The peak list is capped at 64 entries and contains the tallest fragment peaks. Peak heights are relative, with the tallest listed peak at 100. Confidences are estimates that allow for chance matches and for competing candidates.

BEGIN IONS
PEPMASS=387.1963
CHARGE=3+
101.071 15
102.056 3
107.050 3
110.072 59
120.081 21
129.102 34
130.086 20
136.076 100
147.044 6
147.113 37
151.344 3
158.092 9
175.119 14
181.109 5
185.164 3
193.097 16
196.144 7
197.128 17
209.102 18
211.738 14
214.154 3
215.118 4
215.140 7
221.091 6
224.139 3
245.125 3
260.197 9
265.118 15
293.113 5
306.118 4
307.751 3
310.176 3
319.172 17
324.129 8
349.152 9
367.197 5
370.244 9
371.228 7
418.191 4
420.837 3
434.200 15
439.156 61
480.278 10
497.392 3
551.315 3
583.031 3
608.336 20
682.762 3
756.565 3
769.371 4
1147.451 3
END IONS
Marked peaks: y(1) (147.11), y(2) (260.20), y(4) (551.32), y(5) (608.34), b(2) (209.10), b(3) (324.13), b(4) (439.16), y(1)-H2O (129.10), y(1)-NH3 (130.09), y(3)-H2O (370.24), y(3)-NH3 (371.23), b(3)-H2O (306.12), a(2) (181.11), GY-CO internal (193.10), GY internal (221.09), GYQ internal (349.15), imm(Q) (101.07), imm(H) (110.07), imm(Y) (136.08)
Proposed peptide: HADDLGYQLK, 99%
Modifications: none
Formula: C51H78N14O17
Theoretical neutral mass: 1158.5669 Da
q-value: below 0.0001
Neutral mass: 1158.567 Da

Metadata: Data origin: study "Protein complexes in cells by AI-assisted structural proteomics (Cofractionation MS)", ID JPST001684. The sample originates from Bacillus subtilis subsp. subtilis str. 168. Sample conditions: strain: 168. Protein digestion was performed with trypsin. Instrument = Q Exactive.